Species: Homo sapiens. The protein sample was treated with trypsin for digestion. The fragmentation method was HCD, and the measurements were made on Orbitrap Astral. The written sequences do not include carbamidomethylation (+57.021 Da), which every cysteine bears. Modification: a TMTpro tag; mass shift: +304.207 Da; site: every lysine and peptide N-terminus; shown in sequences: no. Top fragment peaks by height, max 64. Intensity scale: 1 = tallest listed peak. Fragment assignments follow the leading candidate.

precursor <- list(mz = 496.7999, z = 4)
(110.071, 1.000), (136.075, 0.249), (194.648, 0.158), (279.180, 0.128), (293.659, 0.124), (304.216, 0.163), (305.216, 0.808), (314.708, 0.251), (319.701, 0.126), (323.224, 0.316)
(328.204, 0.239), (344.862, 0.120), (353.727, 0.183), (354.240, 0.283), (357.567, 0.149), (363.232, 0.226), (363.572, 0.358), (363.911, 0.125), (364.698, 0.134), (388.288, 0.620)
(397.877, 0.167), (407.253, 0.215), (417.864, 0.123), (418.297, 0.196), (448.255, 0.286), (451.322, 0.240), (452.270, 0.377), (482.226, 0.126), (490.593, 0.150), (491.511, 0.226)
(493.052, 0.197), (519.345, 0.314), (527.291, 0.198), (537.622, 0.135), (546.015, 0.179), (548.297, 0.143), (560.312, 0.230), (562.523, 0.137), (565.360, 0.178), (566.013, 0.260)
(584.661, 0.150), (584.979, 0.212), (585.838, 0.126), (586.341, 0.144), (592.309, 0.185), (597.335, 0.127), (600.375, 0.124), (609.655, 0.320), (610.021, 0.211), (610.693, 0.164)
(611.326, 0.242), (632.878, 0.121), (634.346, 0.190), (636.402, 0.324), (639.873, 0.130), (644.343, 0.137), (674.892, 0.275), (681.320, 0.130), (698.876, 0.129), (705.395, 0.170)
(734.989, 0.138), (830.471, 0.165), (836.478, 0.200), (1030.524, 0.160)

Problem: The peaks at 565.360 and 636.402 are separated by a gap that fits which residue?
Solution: gap=71.042; residue=alanine (A); residue mass=71.037

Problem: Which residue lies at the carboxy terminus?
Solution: The residue is lysine (K).

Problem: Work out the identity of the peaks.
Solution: 451.322 y1 +K | 565.360 y2 +N | 636.402 y3 +A | 418.297 b1 +L | 519.345 b2 +T | 363.572 b4(3+) +HK | 407.253 b5(3+) +M | 674.892 b6(2+) +E | 319.701 b3-H2O(2+) | 110.071 imm(H)

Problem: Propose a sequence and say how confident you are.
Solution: LTHKMEANK
Confidence: very strong, 99%

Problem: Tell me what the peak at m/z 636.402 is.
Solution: The signal at m/z 636.402 is annotated y3: the last 3 residues (ANK), charge 1+.

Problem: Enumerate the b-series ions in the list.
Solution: b1, b2, b4, b5 and b6.